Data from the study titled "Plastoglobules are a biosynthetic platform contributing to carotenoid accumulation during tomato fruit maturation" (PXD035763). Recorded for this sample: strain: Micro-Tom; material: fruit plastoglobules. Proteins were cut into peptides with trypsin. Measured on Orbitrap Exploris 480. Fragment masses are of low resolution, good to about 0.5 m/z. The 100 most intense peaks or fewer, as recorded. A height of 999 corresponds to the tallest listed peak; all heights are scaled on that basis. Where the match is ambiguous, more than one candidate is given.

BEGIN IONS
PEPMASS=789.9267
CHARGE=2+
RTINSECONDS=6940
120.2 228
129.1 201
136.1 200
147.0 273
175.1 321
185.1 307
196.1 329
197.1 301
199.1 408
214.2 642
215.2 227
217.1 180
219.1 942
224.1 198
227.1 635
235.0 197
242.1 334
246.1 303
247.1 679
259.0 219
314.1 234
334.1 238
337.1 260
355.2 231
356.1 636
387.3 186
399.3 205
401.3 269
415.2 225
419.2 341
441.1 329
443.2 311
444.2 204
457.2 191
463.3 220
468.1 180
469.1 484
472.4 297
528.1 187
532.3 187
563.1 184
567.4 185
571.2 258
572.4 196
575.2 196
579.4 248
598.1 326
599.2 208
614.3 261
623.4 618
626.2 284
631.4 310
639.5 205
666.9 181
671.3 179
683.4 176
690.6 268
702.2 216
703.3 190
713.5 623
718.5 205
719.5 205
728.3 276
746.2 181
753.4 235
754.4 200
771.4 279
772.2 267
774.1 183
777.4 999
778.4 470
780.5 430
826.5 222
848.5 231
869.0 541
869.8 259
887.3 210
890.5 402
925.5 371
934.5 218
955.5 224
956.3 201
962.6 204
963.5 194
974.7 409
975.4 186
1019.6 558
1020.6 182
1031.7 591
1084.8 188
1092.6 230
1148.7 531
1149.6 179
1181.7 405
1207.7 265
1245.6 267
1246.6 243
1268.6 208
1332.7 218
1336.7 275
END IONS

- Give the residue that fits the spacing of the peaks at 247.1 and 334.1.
  With a residue mass of 87.0, serine (S) matches the gap of 87.0.

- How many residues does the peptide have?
  14 residues in total.

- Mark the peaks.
  120.2: imm(F), 129.1: y1-18, 147.0: y1, 219.1: a2, 246.1: y2, 247.1: b2, 334.1: b3, 472.4: y4, 532.3: a5, 623.4: y11(2+), 666.9: y12(2+), 671.3: b6-18, 690.6: y6, 777.4: y7, 778.4: y7 13C, 890.5: y8, 1019.6: y9, 1020.6: y9 13C, 1148.7: y10, 1149.6: y10 13C, 1245.6: y11, 1246.6: y11 13C, 1332.7: y12

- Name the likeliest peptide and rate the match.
  VFSPEEISAM[+15.9949]ILVK
How sure: high, 99%
Alternatives: none found